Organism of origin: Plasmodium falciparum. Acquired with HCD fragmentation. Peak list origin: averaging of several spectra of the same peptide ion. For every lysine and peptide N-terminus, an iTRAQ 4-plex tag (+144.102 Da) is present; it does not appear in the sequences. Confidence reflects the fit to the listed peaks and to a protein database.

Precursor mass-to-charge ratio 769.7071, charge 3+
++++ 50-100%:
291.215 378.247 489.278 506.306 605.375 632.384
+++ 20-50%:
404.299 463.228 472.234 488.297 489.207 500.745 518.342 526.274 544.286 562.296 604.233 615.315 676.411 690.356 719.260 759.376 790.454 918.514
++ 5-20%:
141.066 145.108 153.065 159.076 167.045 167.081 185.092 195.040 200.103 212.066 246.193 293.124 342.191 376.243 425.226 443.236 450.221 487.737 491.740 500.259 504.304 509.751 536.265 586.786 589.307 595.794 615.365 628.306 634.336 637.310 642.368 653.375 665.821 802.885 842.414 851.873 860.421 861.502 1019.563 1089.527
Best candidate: GASTTAGS(ph)TTGATTGANAVQSK 0.75 / GASTTAGST(ph)TGATTGANAVQSK 0.10 / GASTTAGSTT(ph)GATTGANAVQSK 0.10
The doubt is over which residue is modified.
Peak annotations (top candidate): AS-H2O internal 141.066; tag ion 145.108; AS internal 159.076; y1 291.215; b3-H2O 342.191; y2 378.247; b4-H2O 443.236; y3-H2O 488.297; y3-NH3 489.278; y3 506.306; b5-H2O 544.286; b5 562.296; y4 605.375; y5 676.411; b7 690.356; b8-H3PO4 759.376; y6 790.454; b9-H3PO4 860.421; y8 918.514; y9 1019.563; b12-H3PO4 1089.527